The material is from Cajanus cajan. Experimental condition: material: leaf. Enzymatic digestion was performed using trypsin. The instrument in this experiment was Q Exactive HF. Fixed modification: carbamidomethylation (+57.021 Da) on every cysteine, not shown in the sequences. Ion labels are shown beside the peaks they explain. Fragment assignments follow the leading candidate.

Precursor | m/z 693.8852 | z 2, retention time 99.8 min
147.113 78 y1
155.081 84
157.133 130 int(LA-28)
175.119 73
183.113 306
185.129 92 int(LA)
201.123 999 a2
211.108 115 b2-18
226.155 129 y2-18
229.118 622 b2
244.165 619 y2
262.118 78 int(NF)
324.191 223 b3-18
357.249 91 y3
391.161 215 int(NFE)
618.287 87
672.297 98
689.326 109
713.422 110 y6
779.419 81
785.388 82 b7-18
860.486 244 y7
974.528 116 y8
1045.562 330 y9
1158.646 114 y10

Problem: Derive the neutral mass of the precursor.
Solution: Computed: 1385.756 Da. Method: (m/z − 1.00728) × 2.

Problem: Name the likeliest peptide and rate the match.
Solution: EVLANFENLLPK
Estimated confidence: almost certain, 99%

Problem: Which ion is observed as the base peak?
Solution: For m/z 201.123, the assignment is a2: the first 2 residues (EV), charge 1+, minus CO.

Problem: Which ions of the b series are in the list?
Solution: b2.

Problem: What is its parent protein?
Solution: glutamate synthase (NADH) (KK1_009089, A0A151TS80), residues 1179 to 1190.

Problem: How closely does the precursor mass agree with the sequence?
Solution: Expected m/z 693.8850; deviation +0.3 ppm.